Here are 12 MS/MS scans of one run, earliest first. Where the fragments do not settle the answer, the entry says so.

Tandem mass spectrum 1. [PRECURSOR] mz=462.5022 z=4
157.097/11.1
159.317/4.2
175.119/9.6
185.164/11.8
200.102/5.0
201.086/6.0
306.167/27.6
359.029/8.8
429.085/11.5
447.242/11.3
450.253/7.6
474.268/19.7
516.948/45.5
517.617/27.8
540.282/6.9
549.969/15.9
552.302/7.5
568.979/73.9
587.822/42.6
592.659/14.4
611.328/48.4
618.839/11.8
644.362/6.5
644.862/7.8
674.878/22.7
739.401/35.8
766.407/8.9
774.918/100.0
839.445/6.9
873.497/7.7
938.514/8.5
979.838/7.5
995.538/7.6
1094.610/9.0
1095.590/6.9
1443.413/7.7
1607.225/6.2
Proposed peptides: {"AAGVAQ(deam)LRPGNTVHAVER": "very strong"}
Calculated monoisotopic mass: 1845.9809 Da; Mass error: -0.7 ppm; Share of listed intensity explained: 69%; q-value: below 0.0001; Protein: Aminopeptidase YpdF (ypdF, A0A0D8FS76); Protein's organism: Ferrimicrobium acidiphilum; Stretches of unproven order: L7-R8, P9-V13, A15-E17
Fragment matches:
157.097/11.1 internal GV
159.317/4.2 unknown
175.119/9.6 y1
185.164/11.8 unknown
200.102/5.0 b3
201.086/6.0 internal AQ(deam)
306.167/27.6 y5^2+
359.029/8.8 unknown
429.085/11.5 unknown
447.242/11.3 unknown
450.253/7.6 y12^3+
474.268/19.7 y4
516.948/45.5 y14^3+
517.617/27.8 unknown
540.282/6.9 y10^2+
549.969/15.9 y15^3+
552.302/7.5 unknown
568.979/73.9 y16^3+
587.822/42.6 unknown
592.659/14.4 y17^3+
611.328/48.4 y5
618.839/11.8 b13^2+
644.362/6.5 unknown
644.862/7.8 unknown
674.878/22.7 y12^2+
739.401/35.8 y13^2+
766.407/8.9 y14-NH3^2+
774.918/100.0 y14^2+
839.445/6.9 unknown
873.497/7.7 unknown
938.514/8.5 unknown
979.838/7.5 unknown
995.538/7.6 unknown
1094.610/9.0 unknown
1095.590/6.9 unknown
1443.413/7.7 unknown
1607.225/6.2 unknown

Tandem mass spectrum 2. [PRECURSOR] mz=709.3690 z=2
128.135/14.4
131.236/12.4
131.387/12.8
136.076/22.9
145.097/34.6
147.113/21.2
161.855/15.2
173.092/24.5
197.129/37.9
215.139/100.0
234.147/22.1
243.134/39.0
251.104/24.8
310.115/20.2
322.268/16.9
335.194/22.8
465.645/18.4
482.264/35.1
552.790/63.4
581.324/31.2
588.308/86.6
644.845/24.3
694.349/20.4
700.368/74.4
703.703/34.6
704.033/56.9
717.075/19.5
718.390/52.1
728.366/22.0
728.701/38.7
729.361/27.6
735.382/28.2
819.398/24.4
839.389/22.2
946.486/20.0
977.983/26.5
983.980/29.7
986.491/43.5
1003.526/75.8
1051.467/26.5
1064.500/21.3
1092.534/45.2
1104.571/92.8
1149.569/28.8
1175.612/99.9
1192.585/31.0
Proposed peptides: {"ELATGDLHVFTSK": "very strong"}
Calculated monoisotopic mass: 1416.7249 Da; Mass error: -1.0 ppm; Share of listed intensity explained: 59%; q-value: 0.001; Protein: Succinate dehydrogenase flavoprotein subunit (sdhA, A0A0D8FVX5); Protein's organism: Ferrimicrobium acidiphilum; Stretches of unproven order: D6-L7
Fragment matches:
128.135/14.4 unknown
131.236/12.4 unknown
131.387/12.8 unknown
136.076/22.9 unknown
145.097/34.6 internal AT-CO
147.113/21.2 y1
161.855/15.2 unknown
173.092/24.5 internal AT
197.129/37.9 unknown
215.139/100.0 a2
234.147/22.1 y2
243.134/39.0 b2
251.104/24.8 unknown
310.115/20.2 unknown
322.268/16.9 unknown
335.194/22.8 y3
465.645/18.4 unknown
482.264/35.1 y4
552.790/63.4 y10^2+
581.324/31.2 y5
588.308/86.6 y11^2+
644.845/24.3 y12^2+
694.349/20.4 unknown
700.368/74.4 parent-H2O^2+
703.703/34.6 unknown
704.033/56.9 unknown
717.075/19.5 unknown
718.390/52.1 y6
728.366/22.0 unknown
728.701/38.7 unknown
729.361/27.6 unknown
735.382/28.2 unknown
819.398/24.4 b8-H2O
839.389/22.2 unknown
946.486/20.0 y8
977.983/26.5 unknown
983.980/29.7 unknown
986.491/43.5 y9-NH3
1003.526/75.8 y9
1051.467/26.5 unknown
1064.500/21.3 unknown
1092.534/45.2 unknown
1104.571/92.8 y10
1149.569/28.8 unknown
1175.612/99.9 y11
1192.585/31.0 unknown

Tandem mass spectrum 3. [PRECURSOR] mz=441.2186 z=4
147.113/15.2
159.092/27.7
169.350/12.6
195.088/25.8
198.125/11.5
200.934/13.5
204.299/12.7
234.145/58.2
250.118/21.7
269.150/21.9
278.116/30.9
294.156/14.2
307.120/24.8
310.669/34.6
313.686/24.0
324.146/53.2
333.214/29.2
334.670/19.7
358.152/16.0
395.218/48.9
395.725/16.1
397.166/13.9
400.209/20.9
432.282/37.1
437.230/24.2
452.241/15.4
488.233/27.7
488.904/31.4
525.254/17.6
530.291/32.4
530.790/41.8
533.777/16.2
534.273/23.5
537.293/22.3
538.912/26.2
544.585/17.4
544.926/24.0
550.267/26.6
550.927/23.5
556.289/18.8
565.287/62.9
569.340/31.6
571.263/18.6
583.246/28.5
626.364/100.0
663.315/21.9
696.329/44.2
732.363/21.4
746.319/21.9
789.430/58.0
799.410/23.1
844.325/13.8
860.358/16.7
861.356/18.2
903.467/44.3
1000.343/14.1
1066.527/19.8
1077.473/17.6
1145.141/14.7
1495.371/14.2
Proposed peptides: {"IWHGAMYNYGHVVSK": "very strong"}
Calculated monoisotopic mass: 1760.8457 Da; Mass error: -0.2 ppm; Share of listed intensity explained: 59%; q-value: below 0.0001; Protein: cytochrome-c oxidase (ctaC2, A0A0D8FR91); Protein's organism: Ferrimicrobium acidiphilum; Stretches of unproven order: G4-A5
Fragment matches:
147.113/15.2 y1
159.092/27.7 imm. W
169.350/12.6 unknown
195.088/25.8 internal HG
198.125/11.5 unknown
200.934/13.5 unknown
204.299/12.7 unknown
234.145/58.2 y2
250.118/21.7 internal YN-CO
269.150/21.9 unknown
278.116/30.9 internal YN
294.156/14.2 internal GHV
307.120/24.8 unknown
310.669/34.6 unknown
313.686/24.0 y6^2+
324.146/53.2 internal WH
333.214/29.2 y3
334.670/19.7 unknown
358.152/16.0 internal YGH
395.218/48.9 y7^2+
395.725/16.1 unknown
397.166/13.9 internal HGAM
400.209/20.9 unknown
432.282/37.1 y4
437.230/24.2 b3
452.241/15.4 y8^2+
488.233/27.7 y13^3+
488.904/31.4 unknown
525.254/17.6 y9-NH3^2+
530.291/32.4 unknown
530.790/41.8 unknown
533.777/16.2 y9^2+
534.273/23.5 unknown
537.293/22.3 a5
538.912/26.2 unknown
544.585/17.4 unknown
544.926/24.0 unknown
550.267/26.6 y14^3+
550.927/23.5 unknown
556.289/18.8 unknown
565.287/62.9 b5
569.340/31.6 y5
571.263/18.6 unknown
583.246/28.5 unknown
626.364/100.0 y6
663.315/21.9 y12^2+
696.329/44.2 b6
732.363/21.4 unknown
746.319/21.9 unknown
789.430/58.0 y7
799.410/23.1 unknown
844.325/13.8 unknown
860.358/16.7 unknown
861.356/18.2 unknown
903.467/44.3 y8
1000.343/14.1 unknown
1066.527/19.8 y9
1077.473/17.6 unknown
1145.141/14.7 unknown
1495.371/14.2 unknown

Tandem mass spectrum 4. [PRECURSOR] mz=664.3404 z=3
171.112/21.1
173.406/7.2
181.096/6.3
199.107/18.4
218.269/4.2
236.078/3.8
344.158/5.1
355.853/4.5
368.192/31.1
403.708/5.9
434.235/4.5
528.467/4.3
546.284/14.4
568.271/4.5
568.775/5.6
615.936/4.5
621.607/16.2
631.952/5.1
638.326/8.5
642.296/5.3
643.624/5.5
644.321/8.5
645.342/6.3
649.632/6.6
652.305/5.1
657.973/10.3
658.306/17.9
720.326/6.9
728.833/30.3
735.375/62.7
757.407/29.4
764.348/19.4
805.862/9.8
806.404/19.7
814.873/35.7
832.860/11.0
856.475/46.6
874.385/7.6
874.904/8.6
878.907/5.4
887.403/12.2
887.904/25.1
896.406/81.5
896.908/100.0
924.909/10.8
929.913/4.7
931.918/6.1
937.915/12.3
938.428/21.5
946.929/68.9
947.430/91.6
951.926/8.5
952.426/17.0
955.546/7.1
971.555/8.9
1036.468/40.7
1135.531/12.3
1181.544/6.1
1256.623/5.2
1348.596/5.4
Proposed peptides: {"SLDKEAIVVN(deam)DAPGFATSR": "strong"}
Calculated monoisotopic mass: 1990.0007 Da; Mass error: -0.7 ppm; Share of listed intensity explained: 27%; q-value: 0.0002; Protein: 3-hydroxybutyryl-CoA dehydrogenase (fadB23, A0A0D8FX34); Protein's organism: Ferrimicrobium acidiphilum; Stretches of unproven order: S1-A6, N10-D11, G14-F15, A16-R19
Fragment matches:
171.112/21.1 unknown
173.406/7.2 unknown
181.096/6.3 unknown
199.107/18.4 unknown
218.269/4.2 unknown
236.078/3.8 unknown
344.158/5.1 unknown
355.853/4.5 unknown
368.192/31.1 y7^2+
403.708/5.9 y8^2+
434.235/4.5 y4
528.467/4.3 unknown
546.284/14.4 unknown
568.271/4.5 y11^2+
568.775/5.6 y11^2+ isotope
615.936/4.5 unknown
621.607/16.2 unknown
631.952/5.1 unknown
638.326/8.5 y6
642.296/5.3 unknown
643.624/5.5 unknown
644.321/8.5 b6
645.342/6.3 unknown
649.632/6.6 unknown
652.305/5.1 unknown
657.973/10.3 unknown
658.306/17.9 unknown
720.326/6.9 unknown
728.833/30.3 unknown
735.375/62.7 y7
757.407/29.4 b7
764.348/19.4 unknown
805.862/9.8 unknown
806.404/19.7 y8
814.873/35.7 unknown
832.860/11.0 unknown
856.475/46.6 b8
874.385/7.6 unknown
874.904/8.6 unknown
878.907/5.4 unknown
887.403/12.2 unknown
887.904/25.1 unknown
896.406/81.5 unknown
896.908/100.0 unknown
924.909/10.8 unknown
929.913/4.7 unknown
931.918/6.1 unknown
937.915/12.3 unknown
938.428/21.5 unknown
946.929/68.9 unknown
947.430/91.6 unknown
951.926/8.5 unknown
952.426/17.0 unknown
955.546/7.1 b9
971.555/8.9 unknown
1036.468/40.7 y10
1135.531/12.3 y11
1181.544/6.1 unknown
1256.623/5.2 b12
1348.596/5.4 unknown

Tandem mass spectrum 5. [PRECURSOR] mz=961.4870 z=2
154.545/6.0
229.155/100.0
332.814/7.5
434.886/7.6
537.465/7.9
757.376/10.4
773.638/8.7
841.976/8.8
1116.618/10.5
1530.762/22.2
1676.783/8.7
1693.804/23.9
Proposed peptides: {"LKDQFLGNLSGQGGDYPL": "weak"}
Fragment matches:
154.545/6.0 unknown
229.155/100.0 y2
332.814/7.5 unknown
434.886/7.6 unknown
537.465/7.9 unknown
757.376/10.4 b15-NH3^2+
773.638/8.7 unknown
841.976/8.8 unknown
1116.618/10.5 b10
1530.762/22.2 b15
1676.783/8.7 b16-NH3
1693.804/23.9 b16

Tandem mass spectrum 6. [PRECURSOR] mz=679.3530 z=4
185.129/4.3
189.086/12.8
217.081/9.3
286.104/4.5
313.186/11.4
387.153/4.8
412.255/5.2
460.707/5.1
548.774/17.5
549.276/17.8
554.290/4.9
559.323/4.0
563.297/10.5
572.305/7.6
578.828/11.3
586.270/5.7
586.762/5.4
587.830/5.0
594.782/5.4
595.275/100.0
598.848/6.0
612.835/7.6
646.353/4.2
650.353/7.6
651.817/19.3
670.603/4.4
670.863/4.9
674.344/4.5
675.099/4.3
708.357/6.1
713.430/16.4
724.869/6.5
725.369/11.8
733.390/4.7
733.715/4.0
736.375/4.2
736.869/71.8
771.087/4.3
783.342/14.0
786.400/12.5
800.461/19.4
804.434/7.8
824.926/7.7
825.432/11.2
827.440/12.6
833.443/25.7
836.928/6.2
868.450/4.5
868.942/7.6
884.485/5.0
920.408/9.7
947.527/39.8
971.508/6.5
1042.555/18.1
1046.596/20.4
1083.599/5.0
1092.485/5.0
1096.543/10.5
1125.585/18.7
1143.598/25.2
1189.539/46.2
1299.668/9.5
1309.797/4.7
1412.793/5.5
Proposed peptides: {"DTSTIRPLSATVGLIPTAHGSGMFQ(deam)R": "strong"}
Calculated monoisotopic mass: 2713.3857 Da; Mass error: -1.1 ppm; Share of listed intensity explained: 61%; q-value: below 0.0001; Protein: Polyribonucleotide nucleotidyltransferase (pnp, A0A0D8FYI0); Protein's organism: Ferrimicrobium acidiphilum; Stretches of unproven order: D1-T2, S3-R6, P7-L8, T17-A18, G20-R26
Fragment matches:
185.129/4.3 unknown
189.086/12.8 a2
217.081/9.3 b2
286.104/4.5 b3-H2O
313.186/11.4 unknown
387.153/4.8 b4-H2O
412.255/5.2 unknown
460.707/5.1 y8^2+
548.774/17.5 unknown
549.276/17.8 unknown
554.290/4.9 unknown
559.323/4.0 unknown
563.297/10.5 b11-H2O^2+
572.305/7.6 b11^2+
578.828/11.3 unknown
586.270/5.7 y11-H2O^2+
586.762/5.4 y11-NH3^2+
587.830/5.0 unknown
594.782/5.4 unknown
595.275/100.0 y11^2+
598.848/6.0 unknown
612.835/7.6 b12-H2O^2+
646.353/4.2 a6
650.353/7.6 b13^2+
651.817/19.3 y12^2+
670.603/4.4 unknown
670.863/4.9 unknown
674.344/4.5 b6
675.099/4.3 parent-NH3^4+
708.357/6.1 y13^2+
713.430/16.4 unknown
724.869/6.5 unknown
725.369/11.8 unknown
733.390/4.7 unknown
733.715/4.0 unknown
736.375/4.2 unknown
736.869/71.8 y14^2+
771.087/4.3 unknown
783.342/14.0 y7
786.400/12.5 y15^2+
800.461/19.4 unknown
804.434/7.8 unknown
824.926/7.7 unknown
825.432/11.2 unknown
827.440/12.6 unknown
833.443/25.7 y24^3+
836.928/6.2 y16^2+
868.450/4.5 unknown
868.942/7.6 unknown
884.485/5.0 b8
920.408/9.7 y8
947.527/39.8 unknown
971.508/6.5 b9
1042.555/18.1 b10
1046.596/20.4 unknown
1083.599/5.0 unknown
1092.485/5.0 y10
1096.543/10.5 unknown
1125.585/18.7 b11-H2O
1143.598/25.2 b11
1189.539/46.2 y11
1299.668/9.5 unknown
1309.797/4.7 unknown
1412.793/5.5 b14

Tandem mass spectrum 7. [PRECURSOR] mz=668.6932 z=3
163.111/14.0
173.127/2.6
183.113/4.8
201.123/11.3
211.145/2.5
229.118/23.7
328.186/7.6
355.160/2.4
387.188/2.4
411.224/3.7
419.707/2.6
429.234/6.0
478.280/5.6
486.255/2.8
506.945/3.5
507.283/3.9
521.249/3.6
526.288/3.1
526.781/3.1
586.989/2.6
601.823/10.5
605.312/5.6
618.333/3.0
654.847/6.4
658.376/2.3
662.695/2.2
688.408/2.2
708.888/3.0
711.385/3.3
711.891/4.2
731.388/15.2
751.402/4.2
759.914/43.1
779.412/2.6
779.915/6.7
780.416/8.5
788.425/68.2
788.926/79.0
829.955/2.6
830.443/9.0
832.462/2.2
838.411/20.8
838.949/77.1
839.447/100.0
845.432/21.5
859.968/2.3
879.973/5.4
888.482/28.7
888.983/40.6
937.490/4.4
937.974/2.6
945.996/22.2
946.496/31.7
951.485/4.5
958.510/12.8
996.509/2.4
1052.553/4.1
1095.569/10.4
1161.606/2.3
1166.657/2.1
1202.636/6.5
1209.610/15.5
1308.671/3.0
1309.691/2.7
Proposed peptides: {"LDVTGPLVNHLNPLQW(diox)R": "strong"}
Calculated monoisotopic mass: 2003.0589 Da; Mass error: -0.5 ppm; Share of listed intensity explained: 85%; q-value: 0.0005; Protein: Bacterial membrane protein YfhO (FEAC_03120, A0A0D8FXK0); Protein's organism: Ferrimicrobium acidiphilum; Stretches of unproven order: P13-L14, Q15-R17
Fragment matches:
163.111/14.0 unknown
173.127/2.6 unknown
183.113/4.8 unknown
201.123/11.3 a2
211.145/2.5 internal PL
229.118/23.7 b2
328.186/7.6 b3
355.160/2.4 unknown
387.188/2.4 unknown
411.224/3.7 b4-H2O
419.707/2.6 unknown
429.234/6.0 b4
478.280/5.6 unknown
486.255/2.8 b5
506.945/3.5 unknown
507.283/3.9 unknown
521.249/3.6 y3
526.288/3.1 unknown
526.781/3.1 unknown
586.989/2.6 unknown
601.823/10.5 unknown
605.312/5.6 y9^2+
618.333/3.0 unknown
654.847/6.4 y10^2+
658.376/2.3 unknown
662.695/2.2 parent-H2O^3+
688.408/2.2 unknown
708.888/3.0 unknown
711.385/3.3 y11^2+
711.891/4.2 y11^2+ isotope
731.388/15.2 y5
751.402/4.2 y12-NH3^2+
759.914/43.1 y12^2+
779.412/2.6 unknown
779.915/6.7 y13-NH3^2+
780.416/8.5 y13-NH3^2+ isotope
788.425/68.2 y13^2+
788.926/79.0 y13^2+ isotope
829.955/2.6 y14-H2O^2+
830.443/9.0 y14-NH3^2+
832.462/2.2 unknown
838.411/20.8 unknown
838.949/77.1 y14^2+
839.447/100.0 y14^2+ isotope
845.432/21.5 y6
859.968/2.3 unknown
879.973/5.4 y15-NH3^2+
888.482/28.7 y15^2+
888.983/40.6 y15^2+ isotope
937.490/4.4 y16-NH3^2+
937.974/2.6 unknown
945.996/22.2 y16^2+
946.496/31.7 y16^2+ isotope
951.485/4.5 unknown
958.510/12.8 y7
996.509/2.4 unknown
1052.553/4.1 unknown
1095.569/10.4 y8
1161.606/2.3 unknown
1166.657/2.1 unknown
1202.636/6.5 unknown
1209.610/15.5 y9
1308.671/3.0 y10
1309.691/2.7 unknown

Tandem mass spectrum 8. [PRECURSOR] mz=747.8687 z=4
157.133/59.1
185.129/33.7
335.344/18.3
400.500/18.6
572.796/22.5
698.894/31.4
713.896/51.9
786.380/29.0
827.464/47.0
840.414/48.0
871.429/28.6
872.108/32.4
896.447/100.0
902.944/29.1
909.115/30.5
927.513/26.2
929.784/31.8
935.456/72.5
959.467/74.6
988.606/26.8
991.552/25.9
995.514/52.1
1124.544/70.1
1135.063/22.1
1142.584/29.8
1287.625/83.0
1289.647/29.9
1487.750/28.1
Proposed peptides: {"LADGIGGHLSTYASSASLYEVGFNHFFK": "strong"}
Calculated monoisotopic mass: 2987.4454 Da; Mass error: +0.1 ppm; Share of listed intensity explained: 47%; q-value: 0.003; Protein: Pyruvate dehydrogenase E1 component (aceE, A0A0D8FY29); Protein's organism: Ferrimicrobium acidiphilum; Stretches of unproven order: L1-A2, D3-I5, G6-A16, S17-L18, G22-K28
Fragment matches:
157.133/59.1 a2
185.129/33.7 b2
335.344/18.3 unknown
400.500/18.6 unknown
572.796/22.5 unknown
698.894/31.4 unknown
713.896/51.9 unknown
786.380/29.0 unknown
827.464/47.0 unknown
840.414/48.0 y23^3+
871.429/28.6 unknown
872.108/32.4 unknown
896.447/100.0 y7
902.944/29.1 unknown
909.115/30.5 unknown
927.513/26.2 unknown
929.784/31.8 unknown
935.456/72.5 y26^3+
959.467/74.6 unknown
988.606/26.8 unknown
991.552/25.9 unknown
995.514/52.1 y8
1124.544/70.1 y9
1135.063/22.1 unknown
1142.584/29.8 unknown
1287.625/83.0 y10
1289.647/29.9 unknown
1487.750/28.1 y12

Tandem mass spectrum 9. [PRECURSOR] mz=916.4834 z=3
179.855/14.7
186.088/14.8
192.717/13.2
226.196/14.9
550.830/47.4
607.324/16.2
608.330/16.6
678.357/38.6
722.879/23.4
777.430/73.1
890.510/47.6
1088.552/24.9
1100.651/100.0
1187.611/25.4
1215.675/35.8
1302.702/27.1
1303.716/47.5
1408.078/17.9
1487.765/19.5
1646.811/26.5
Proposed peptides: {"IGESASTIDTLVANASDPLIVANAAGFK selected as M+2": "strong"}
Calculated monoisotopic mass: 2744.4232 Da; Share of listed intensity explained: 83%; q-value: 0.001; Protein: Lipid II isoglutaminyl synthase (glutamine-hydrolyzing) subunit MurT (murC1, A0A0D8FTW2); Protein's organism: Ferrimicrobium acidiphilum; Stretches of unproven order: I1-L11, N14-A15, P18-L19, N23-K28
Fragment matches:
179.855/14.7 unknown
186.088/14.8 internal AN
192.717/13.2 unknown
226.196/14.9 unknown
550.830/47.4 y11^2+
607.324/16.2 y6
608.330/16.6 y12^2+
678.357/38.6 y7
722.879/23.4 unknown
777.430/73.1 y8
890.510/47.6 y9
1088.552/24.9 b11
1100.651/100.0 y11
1187.611/25.4 b12
1215.675/35.8 y12
1302.702/27.1 y13
1303.716/47.5 y13 isotope
1408.078/17.9 unknown
1487.765/19.5 y15
1646.811/26.5 unknown

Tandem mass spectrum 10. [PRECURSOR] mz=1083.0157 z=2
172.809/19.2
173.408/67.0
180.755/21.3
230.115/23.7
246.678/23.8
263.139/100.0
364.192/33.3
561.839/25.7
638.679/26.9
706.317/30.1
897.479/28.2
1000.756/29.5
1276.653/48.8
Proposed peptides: {"AYSPTWFTYNELSQITPF": "weak"}
Fragment matches:
172.809/19.2 unknown
173.408/67.0 unknown
180.755/21.3 unknown
230.115/23.7 unknown
246.678/23.8 unknown
263.139/100.0 y2
364.192/33.3 y3
561.839/25.7 unknown
638.679/26.9 unknown
706.317/30.1 b6
897.479/28.2 unknown
1000.756/29.5 unknown
1276.653/48.8 unknown

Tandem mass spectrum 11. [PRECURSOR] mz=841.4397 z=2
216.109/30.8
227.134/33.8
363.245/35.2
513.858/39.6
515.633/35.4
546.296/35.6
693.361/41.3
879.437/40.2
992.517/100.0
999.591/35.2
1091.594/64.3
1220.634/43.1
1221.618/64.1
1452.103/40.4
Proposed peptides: {"IGVM(ox)YLGELVELATAS": "moderate"}
Fragment matches:
216.109/30.8 unknown
227.134/33.8 unknown
363.245/35.2 unknown
513.858/39.6 unknown
515.633/35.4 unknown
546.296/35.6 unknown
693.361/41.3 b6
879.437/40.2 b8
992.517/100.0 b9
999.591/35.2 unknown
1091.594/64.3 b10
1220.634/43.1 b11
1221.618/64.1 unknown
1452.103/40.4 unknown

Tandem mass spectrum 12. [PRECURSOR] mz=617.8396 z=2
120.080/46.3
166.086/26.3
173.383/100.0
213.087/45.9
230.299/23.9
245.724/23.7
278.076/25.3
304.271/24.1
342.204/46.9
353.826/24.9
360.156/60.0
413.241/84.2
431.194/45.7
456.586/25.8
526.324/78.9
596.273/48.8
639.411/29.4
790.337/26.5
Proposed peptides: {"LDLLAIPDFAF": "strong"}
Calculated monoisotopic mass: 1233.6645 Da; Mass error: +0.1 ppm; Share of listed intensity explained: 59%; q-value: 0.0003; Protein: Aminopeptidase (pepN, A0A0D8FXE1); Protein's organism: Ferrimicrobium acidiphilum; Stretches of unproven order: L1-L3, L4-A5, P7-A10
Fragment matches:
120.080/46.3 imm. F
166.086/26.3 y1
173.383/100.0 unknown
213.087/45.9 unknown
230.299/23.9 unknown
245.724/23.7 unknown
278.076/25.3 unknown
304.271/24.1 unknown
342.204/46.9 b3
353.826/24.9 unknown
360.156/60.0 internal PDF
413.241/84.2 internal DLLA
431.194/45.7 internal PDFA
456.586/25.8 unknown
526.324/78.9 b5
596.273/48.8 y5
639.411/29.4 b6
790.337/26.5 unknown

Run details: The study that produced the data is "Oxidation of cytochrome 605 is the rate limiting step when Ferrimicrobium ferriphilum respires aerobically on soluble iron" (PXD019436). Organism of origin: Ferrimicrobium acidiphilum DSM 19497. Conditions of this sample: strain: DSM 19497; material: cells. For digestion, trypsin was used. For these measurements the instrument was Orbitrap Fusion and fragmentation was done by HCD.